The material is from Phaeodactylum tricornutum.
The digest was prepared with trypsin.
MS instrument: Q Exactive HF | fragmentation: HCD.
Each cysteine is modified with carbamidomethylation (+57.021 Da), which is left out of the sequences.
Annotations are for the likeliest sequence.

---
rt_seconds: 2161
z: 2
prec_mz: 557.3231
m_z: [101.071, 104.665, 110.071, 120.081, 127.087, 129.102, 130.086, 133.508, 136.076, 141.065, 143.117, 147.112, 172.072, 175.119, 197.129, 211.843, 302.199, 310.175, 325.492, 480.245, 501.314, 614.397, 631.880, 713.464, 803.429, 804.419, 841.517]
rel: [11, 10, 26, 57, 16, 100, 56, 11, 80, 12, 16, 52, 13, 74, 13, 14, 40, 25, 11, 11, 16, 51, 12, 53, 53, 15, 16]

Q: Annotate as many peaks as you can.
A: 175.119 [y1 +R] | 501.314 [y4 +INV] | 614.397 [y5 +L] | 713.464 [y6 +V] | 841.517 [y7 +Q] | 172.072 [b2 +GN] | 101.071 [imm(Q)]

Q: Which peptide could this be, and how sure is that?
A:
* GNTQVLINVR [very strong]

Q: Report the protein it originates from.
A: Small nuclear ribonucleoprotein Sm D2 (PHATR_33304, B5Y4X5), residues 32 to 41.

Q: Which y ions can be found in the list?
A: y1, y4, y5, y6 and y7.

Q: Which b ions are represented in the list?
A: b2.